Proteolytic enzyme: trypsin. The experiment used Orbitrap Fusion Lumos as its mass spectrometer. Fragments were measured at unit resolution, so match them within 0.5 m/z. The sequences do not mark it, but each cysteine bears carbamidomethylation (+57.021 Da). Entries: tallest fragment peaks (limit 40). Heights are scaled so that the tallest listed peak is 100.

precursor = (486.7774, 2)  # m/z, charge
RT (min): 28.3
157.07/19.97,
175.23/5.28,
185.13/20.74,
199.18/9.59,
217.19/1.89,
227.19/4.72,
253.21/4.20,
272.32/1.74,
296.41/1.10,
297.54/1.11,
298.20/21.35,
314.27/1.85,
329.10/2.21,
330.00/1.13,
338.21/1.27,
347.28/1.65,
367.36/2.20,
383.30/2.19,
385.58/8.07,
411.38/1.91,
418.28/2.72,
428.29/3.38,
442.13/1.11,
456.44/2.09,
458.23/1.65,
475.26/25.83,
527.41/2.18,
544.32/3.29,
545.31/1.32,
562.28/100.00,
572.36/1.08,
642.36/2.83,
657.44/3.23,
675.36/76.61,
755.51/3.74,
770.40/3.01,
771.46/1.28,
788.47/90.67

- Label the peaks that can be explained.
  562.28,y6
788.47,y8
675.36,y7
475.26,y5
298.20,b3
185.13,b2
157.07,a2 or y1-H2O
175.23,y1
544.32,y6-H2O
657.44,y7-H2O
770.40,y8-H2O
418.28,y4
383.30,a4
527.41,a6

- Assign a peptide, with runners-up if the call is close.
  1. AILLSGAGDR (99%)

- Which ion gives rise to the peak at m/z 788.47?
  Assignment for m/z 788.47: y8, i.e. the last 8 residues (LLSGAGDR), charge 1+.

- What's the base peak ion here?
  At m/z 562.28 the ion is y6, which denotes the last 6 residues (SGAGDR), charge 1+.

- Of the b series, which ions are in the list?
  b2 and b3.